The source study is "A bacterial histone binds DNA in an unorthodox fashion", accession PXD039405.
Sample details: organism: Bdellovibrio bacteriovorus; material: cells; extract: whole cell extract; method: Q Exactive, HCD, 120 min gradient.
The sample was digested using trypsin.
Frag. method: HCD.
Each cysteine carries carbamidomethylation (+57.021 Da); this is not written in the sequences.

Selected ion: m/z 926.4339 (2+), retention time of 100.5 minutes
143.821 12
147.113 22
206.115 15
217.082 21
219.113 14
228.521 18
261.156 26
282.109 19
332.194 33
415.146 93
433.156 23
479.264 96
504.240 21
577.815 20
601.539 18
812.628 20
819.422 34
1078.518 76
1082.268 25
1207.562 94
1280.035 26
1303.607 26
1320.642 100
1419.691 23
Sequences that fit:
- ESTDVLEEQDQVFANK: near certain
Modifications: none
Cleavages seen: 9 of 15
Organism: Bdellovibrio bacteriovorus
Neutral mass: 1850.853 Da
Marked peaks: y1+ at 147.113, b2+ at 217.082, int FA at 219.113, y2+ at 261.156, y3+ at 332.194, b4-H2O+ at 415.146, b4+ at 433.156, y4+ at 479.264, y9+ at 1078.518, y10+ at 1207.562, y11-NH3+ at 1303.607, y11+ at 1320.642